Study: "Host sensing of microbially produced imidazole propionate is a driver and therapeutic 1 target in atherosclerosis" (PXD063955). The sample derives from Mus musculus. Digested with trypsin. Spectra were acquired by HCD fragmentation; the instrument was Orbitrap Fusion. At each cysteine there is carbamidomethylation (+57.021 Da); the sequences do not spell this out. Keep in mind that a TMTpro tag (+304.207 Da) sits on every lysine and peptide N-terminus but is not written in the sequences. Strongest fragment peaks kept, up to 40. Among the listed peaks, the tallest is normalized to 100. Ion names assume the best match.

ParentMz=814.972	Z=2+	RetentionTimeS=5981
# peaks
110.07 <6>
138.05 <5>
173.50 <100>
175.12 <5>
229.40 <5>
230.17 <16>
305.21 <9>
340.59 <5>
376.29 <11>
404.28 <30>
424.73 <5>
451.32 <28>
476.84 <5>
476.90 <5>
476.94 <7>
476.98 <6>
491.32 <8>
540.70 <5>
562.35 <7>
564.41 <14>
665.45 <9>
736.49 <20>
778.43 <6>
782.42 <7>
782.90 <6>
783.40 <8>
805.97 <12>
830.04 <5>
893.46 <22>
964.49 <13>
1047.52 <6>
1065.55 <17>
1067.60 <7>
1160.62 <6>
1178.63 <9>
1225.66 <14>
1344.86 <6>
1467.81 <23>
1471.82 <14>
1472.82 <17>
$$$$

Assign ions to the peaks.
y1 +K	451.32
y2 +I	564.41
y3 +T	665.45
y4 +A	736.49
y7 +SED	1067.60
y9 +SA	1225.66
b1 +V	404.28
b2 +S	491.32
b3 +A	562.35
b5 +SE	778.43
b6 +D	893.46
b7 +A	964.49
b8 +T	1065.55
b9 +I	1178.63
b8-H2O	1047.52
b9-H2O	1160.62
a1	376.29
p-H2O^2	805.97
tag ion	305.21

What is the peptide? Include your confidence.
VSASEDATIK (confidence 99%)